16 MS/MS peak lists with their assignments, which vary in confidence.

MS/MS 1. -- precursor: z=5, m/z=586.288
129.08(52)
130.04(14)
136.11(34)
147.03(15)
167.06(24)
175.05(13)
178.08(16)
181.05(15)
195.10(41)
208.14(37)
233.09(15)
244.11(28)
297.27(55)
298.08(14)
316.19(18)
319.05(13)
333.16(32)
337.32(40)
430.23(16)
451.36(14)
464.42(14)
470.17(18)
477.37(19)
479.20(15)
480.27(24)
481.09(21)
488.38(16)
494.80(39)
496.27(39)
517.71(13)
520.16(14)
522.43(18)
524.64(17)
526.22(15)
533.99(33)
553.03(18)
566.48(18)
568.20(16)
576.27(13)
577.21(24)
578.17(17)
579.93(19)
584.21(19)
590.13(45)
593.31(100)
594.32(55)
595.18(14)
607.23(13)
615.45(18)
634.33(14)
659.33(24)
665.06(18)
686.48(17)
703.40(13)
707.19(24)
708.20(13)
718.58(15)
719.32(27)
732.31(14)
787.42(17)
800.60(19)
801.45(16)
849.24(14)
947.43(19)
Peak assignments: -
Matches: unassigned

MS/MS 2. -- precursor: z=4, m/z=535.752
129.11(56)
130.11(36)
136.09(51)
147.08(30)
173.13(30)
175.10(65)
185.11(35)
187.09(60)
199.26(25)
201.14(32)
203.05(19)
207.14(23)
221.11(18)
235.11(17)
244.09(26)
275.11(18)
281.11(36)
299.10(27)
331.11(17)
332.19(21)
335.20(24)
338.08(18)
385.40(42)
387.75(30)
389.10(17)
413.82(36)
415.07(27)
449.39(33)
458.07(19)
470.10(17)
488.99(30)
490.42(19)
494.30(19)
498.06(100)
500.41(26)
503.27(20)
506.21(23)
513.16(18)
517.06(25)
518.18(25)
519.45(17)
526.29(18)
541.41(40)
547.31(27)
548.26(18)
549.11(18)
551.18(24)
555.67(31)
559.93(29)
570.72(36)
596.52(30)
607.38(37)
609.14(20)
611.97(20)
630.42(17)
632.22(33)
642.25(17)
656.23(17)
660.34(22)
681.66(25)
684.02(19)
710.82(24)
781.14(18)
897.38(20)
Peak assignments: -
Matches: no peptide assigned

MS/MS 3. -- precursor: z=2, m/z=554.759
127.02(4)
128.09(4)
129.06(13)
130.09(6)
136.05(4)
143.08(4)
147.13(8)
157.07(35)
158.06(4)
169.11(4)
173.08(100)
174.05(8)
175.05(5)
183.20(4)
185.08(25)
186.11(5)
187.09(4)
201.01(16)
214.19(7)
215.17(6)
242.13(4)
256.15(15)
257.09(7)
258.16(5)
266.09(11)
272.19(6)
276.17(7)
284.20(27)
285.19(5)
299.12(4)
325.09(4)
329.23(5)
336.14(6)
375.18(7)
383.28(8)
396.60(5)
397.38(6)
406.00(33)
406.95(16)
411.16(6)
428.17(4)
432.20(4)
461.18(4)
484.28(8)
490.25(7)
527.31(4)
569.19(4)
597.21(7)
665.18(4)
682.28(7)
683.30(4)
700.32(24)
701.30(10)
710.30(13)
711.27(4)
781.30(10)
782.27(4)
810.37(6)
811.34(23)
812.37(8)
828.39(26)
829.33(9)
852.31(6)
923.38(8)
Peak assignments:
- y1, 147.13
- y2, 284.20
- y3, 383.28
- y4, 484.28
- y6, 700.32
- y7, 828.39
- y1-H2O, 129.06
- y2-H2O, 266.09
- y6-H2O, 682.28
- y7-H2O, 810.37
- y7-NH3, 811.34
- y7-H2O²⁺, 406.00
- b2-H3PO4, 183.20
- b5-H3PO4, 527.31
- y6 M+1, 701.30
- y7-NH3 M+1, 812.37
- y7 M+1, 829.33
Matches: {"S(+79.97)IQCLTVHK": "probable, 90%"}

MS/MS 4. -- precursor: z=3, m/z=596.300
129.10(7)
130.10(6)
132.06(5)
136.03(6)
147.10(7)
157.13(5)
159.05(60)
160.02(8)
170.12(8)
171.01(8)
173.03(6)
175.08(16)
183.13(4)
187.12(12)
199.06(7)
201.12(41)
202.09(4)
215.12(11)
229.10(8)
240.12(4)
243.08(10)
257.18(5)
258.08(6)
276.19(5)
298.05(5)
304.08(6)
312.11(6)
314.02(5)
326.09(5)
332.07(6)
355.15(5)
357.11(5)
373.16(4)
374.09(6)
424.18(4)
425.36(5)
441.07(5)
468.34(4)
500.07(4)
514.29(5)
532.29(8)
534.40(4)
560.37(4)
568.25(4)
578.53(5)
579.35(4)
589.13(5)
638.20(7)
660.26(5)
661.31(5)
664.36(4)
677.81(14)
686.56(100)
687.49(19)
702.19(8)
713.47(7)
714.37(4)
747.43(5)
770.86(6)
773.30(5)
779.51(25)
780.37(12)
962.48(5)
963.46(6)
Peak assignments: -
Matches: none found

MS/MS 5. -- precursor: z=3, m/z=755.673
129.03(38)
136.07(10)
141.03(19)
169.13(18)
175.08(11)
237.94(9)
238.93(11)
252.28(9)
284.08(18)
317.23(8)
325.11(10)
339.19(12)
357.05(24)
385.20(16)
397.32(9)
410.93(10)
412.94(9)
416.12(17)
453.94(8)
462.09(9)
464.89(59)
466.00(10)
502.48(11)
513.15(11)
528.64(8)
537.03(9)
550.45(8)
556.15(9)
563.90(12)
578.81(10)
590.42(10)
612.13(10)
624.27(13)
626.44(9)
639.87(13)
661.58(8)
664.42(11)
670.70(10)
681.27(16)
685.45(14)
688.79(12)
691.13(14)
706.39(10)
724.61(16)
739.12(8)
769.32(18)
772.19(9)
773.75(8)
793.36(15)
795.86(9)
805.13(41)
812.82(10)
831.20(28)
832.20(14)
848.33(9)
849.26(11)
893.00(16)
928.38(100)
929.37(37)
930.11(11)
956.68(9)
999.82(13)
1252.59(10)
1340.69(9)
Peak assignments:
- y1, 175.08
- y3, 317.23
- y10, 928.38
- y10²⁺, 464.89
- y11²⁺, 528.64
- y13, 1252.59
- y14²⁺, 670.70
- y17²⁺, 805.13
- y18²⁺, 848.33
- y20²⁺, 956.68
- b2-H3PO4, 169.13
- b4-H3PO4, 385.20
- b8-H2O, 793.36
- a2, 238.93
- b12-H3PO4²⁺ or b11²⁺, 556.15
- b16²⁺ or y9, 831.20
- y10 M+1, 929.37
Matches: {"S(+79.97)VSESSPGDSPVKPPEGSSGAAR": "likely, 80%", "SVS(+79.97)ESSPGDSPVKPPEGSSGAAR": "unlikely, 15%"}

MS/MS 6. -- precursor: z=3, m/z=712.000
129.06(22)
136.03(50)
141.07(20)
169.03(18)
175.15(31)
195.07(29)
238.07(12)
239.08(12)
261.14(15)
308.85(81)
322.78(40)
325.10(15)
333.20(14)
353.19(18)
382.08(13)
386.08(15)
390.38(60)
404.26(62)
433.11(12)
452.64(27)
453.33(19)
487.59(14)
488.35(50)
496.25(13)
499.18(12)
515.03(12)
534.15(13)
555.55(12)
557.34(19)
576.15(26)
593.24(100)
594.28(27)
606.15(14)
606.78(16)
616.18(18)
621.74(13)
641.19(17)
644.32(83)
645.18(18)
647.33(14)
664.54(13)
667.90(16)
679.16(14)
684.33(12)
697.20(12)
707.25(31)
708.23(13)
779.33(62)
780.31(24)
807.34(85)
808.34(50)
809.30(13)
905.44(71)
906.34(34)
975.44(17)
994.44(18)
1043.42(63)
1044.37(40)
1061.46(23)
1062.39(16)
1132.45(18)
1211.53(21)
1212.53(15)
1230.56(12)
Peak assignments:
- y1, 175.15
- y3, 333.20
- y4, 496.25
- y5, 593.24
- y6, 707.25
- y7, 808.34
- y8, 905.44
- y11, 1230.56
- y11²⁺, 616.18
- y12²⁺, 664.54
- b3, 353.19
- b6, 644.32
- b6²⁺, 322.78
- b7, 807.34
- b7²⁺, 404.26
- b9, 975.44
- b9²⁺, 488.35
- y10-H3PO4, 1061.46
- y11-H3PO4, 1132.45
- b11-H2O, 1211.53
- a2, 169.03
- a3, 325.10
- imm(Y), 136.03
- y5 M+1, 594.28
- b6 M+1, 645.18
- y6 M+1, 708.23
- y7 M+1, 809.30
- y8 M+1, 906.34
- y10-H3PO4 M+1, 1062.39
- b11-H2O M+1, 1212.53
Matches: {"PVRPGHYPASS(+79.97)PTNPYGTR": "probable, 95%"}

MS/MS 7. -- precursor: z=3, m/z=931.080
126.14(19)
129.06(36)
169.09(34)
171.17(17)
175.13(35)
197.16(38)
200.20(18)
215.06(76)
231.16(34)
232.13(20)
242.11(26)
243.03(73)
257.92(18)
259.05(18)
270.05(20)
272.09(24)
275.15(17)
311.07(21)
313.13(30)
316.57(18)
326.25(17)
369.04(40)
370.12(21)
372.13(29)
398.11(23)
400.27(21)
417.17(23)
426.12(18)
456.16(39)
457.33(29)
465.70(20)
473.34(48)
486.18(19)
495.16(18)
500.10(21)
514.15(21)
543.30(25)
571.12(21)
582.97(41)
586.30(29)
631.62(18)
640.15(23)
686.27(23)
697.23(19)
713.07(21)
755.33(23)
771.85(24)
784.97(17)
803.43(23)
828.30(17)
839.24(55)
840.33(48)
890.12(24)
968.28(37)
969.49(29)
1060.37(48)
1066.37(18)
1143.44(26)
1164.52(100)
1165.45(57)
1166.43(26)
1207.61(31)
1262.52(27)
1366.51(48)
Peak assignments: -
Matches: unidentified

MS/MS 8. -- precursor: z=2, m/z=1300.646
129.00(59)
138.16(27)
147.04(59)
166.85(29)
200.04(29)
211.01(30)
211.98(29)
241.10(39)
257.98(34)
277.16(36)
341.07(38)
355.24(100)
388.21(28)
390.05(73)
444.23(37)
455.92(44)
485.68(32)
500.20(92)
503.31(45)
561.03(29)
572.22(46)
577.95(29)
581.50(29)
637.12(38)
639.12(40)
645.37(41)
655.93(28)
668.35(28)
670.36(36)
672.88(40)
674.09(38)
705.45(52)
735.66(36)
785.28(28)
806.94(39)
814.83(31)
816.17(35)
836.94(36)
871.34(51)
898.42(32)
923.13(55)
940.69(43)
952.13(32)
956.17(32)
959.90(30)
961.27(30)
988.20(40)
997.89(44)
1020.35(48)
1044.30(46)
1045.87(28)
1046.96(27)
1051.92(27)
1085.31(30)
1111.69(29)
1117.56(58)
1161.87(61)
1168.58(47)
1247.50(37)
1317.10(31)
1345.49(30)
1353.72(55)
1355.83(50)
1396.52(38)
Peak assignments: -
Matches: no peptide assigned

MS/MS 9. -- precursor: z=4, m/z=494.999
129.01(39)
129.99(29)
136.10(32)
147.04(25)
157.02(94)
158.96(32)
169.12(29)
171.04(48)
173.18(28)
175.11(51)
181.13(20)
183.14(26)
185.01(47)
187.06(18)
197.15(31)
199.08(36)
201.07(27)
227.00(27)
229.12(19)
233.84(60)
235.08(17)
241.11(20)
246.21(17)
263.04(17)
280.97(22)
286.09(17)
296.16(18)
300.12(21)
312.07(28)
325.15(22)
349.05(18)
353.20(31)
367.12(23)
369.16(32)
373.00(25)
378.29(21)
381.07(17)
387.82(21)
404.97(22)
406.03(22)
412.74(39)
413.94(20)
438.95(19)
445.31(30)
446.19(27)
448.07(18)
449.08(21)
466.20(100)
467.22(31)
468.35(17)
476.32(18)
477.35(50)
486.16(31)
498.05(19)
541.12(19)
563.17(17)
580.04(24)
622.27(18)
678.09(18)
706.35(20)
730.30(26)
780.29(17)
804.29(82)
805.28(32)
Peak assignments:
- y1, 175.11
- y2, 312.07
- y3, 369.16
- y4, 466.20
- y4²⁺, 233.84
- y6, 622.27
- b2, 169.12
- b7, 780.29
- y9-H3PO4²⁺, 445.31
- y1-H2O or y2²⁺, 157.02
- y4 M+1, 467.22
Matches: {"APVHFVEPLSPT(+79.97)GVPGHR": "possible, 55%", "APVHFVEPLS(+79.97)PTGVPGHR": "possible, 45%"}

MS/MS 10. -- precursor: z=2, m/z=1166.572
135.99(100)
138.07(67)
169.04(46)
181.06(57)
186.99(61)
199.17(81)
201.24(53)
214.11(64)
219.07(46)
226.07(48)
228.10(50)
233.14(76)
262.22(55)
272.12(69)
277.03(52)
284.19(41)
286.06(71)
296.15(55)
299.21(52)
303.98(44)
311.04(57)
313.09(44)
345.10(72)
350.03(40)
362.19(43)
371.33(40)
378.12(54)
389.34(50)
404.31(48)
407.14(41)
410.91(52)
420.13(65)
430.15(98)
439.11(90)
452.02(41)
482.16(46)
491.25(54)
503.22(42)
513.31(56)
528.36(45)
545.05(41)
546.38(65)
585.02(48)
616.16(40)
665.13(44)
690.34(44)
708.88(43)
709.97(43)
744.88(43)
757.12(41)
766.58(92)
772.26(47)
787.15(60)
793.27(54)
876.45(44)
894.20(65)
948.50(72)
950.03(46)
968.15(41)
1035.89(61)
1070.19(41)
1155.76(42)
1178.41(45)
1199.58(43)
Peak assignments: -
Matches: unidentified

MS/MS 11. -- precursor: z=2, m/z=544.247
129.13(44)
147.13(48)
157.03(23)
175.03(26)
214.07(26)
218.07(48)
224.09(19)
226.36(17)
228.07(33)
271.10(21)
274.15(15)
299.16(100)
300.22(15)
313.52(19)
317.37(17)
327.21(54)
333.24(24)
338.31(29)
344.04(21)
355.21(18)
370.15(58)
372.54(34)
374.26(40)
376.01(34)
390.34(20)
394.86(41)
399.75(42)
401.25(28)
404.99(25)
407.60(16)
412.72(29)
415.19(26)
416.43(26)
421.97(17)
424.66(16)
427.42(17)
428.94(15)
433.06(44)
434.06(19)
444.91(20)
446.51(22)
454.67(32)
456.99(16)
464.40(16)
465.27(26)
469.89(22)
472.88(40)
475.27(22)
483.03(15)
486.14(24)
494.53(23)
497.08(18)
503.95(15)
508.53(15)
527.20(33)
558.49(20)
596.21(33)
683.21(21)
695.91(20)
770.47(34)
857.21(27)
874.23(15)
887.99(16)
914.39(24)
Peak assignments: -
Matches: no peptide assigned

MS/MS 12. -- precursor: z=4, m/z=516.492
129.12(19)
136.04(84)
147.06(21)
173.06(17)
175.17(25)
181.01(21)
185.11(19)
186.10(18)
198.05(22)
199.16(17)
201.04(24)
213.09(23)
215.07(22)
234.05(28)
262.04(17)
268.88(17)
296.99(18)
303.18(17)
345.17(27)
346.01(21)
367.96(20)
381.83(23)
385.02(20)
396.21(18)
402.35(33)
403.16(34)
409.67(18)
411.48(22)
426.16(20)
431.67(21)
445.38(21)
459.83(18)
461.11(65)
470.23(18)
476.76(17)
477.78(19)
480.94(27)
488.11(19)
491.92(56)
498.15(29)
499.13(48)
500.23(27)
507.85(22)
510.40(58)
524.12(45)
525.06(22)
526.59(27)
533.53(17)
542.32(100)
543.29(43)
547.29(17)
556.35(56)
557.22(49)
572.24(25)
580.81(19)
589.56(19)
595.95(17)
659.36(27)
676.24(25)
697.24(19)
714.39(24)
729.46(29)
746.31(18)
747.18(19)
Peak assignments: -
Matches: none found

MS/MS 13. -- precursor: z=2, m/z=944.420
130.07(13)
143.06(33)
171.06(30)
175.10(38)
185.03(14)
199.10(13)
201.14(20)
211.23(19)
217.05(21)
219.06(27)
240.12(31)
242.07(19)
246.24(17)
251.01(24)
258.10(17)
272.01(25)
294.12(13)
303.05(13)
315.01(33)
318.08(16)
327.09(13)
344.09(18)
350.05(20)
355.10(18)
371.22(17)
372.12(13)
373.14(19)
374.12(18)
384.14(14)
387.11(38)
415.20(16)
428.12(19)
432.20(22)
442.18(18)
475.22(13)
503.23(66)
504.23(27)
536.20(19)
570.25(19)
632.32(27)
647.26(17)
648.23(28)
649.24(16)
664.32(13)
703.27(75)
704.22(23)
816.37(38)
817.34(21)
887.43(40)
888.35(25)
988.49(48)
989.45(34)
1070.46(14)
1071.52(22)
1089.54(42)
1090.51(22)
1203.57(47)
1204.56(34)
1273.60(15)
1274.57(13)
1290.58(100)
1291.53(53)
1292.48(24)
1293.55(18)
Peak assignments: -
Matches: none found

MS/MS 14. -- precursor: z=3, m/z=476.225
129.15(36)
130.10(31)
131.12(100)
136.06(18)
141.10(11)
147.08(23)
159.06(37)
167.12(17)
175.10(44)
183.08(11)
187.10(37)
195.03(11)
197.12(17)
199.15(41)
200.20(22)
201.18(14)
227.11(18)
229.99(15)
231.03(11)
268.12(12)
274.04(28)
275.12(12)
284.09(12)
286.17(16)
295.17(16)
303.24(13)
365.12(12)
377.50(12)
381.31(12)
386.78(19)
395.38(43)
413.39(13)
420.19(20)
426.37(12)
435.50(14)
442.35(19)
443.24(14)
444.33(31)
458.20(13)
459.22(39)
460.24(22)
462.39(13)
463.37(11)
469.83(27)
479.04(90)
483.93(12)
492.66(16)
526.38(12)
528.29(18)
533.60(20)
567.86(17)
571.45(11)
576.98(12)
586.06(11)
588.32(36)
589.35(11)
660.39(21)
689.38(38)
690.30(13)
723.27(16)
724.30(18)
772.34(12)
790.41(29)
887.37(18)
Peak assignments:
- y1, 175.10
- y2, 303.24
- y4, 459.22
- y5, 588.32
- y6, 689.38
- y7, 790.41
- y8²⁺, 444.33
- b2, 159.06
- b3, 274.04
- b4²⁺, 187.10
- b8²⁺, 420.19
- y2-NH3, 286.17
- a2, 131.12
- y5 M+1, 589.35
- y6 M+1, 690.30
Matches: {"SADVS(+79.97)PTTEGVKR": "confident, 98%"}

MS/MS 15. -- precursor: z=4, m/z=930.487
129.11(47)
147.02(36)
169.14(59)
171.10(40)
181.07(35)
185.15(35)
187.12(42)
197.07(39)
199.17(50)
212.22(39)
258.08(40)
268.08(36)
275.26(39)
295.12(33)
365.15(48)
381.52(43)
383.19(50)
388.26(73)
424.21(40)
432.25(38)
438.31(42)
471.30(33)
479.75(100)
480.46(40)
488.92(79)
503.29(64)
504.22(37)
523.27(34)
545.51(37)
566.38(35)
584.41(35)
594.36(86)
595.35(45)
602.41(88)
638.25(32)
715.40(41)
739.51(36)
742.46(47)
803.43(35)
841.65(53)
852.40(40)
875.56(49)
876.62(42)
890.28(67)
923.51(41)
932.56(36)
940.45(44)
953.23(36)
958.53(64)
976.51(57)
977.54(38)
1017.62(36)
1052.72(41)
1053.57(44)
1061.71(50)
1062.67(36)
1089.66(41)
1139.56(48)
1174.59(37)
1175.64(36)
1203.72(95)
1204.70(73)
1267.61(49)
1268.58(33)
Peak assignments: -
Matches: unknown

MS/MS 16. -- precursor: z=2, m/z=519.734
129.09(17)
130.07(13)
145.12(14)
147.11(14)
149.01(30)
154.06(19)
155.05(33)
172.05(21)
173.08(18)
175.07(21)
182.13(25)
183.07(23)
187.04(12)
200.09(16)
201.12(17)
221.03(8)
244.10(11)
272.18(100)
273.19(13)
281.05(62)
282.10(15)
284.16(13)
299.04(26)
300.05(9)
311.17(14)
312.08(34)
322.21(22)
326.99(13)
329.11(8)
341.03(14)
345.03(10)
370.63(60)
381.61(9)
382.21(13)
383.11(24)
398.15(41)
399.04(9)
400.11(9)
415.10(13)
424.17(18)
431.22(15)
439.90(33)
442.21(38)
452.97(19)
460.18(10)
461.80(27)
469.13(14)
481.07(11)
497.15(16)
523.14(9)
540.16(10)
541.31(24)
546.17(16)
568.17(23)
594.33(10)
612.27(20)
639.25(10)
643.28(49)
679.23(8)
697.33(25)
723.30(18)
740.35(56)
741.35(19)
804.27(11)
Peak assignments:
- y1, 175.07
- y2, 272.18
- y4, 540.16
- y5, 639.25
- b2, 200.09
- b3, 329.11
- y4-H3PO4, 442.21
- y5-H3PO4, 541.31
- y6-H3PO4, 612.27
- b2-H2O, 182.13
- b3-H2O, 311.17
- b3-NH3, 312.08
- b4-H2O, 382.21
- b4-NH3, 383.11
- a2, 172.05
Matches: {"QAEAVTS(+79.97)PR": "confident, 98%"}

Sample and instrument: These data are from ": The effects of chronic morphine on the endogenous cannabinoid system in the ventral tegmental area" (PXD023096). The biological source of the sample is Rattus norvegicus. Ventral tegmental area tissue was lysed in RIPA buffer; 100 µg protein was run on SDS-PAGE, each lane cut into 7 slices, in-gel trypsin digested and C18 desalted. NanoLC-ESI-MS/MS in positive mode on an Orbitrap Fusion Lumos; label-free quantification in Progenesis QI. Spectra from Orbitrap Fusion Lumos. Expect fragment mass errors of up to 0.5 m/z.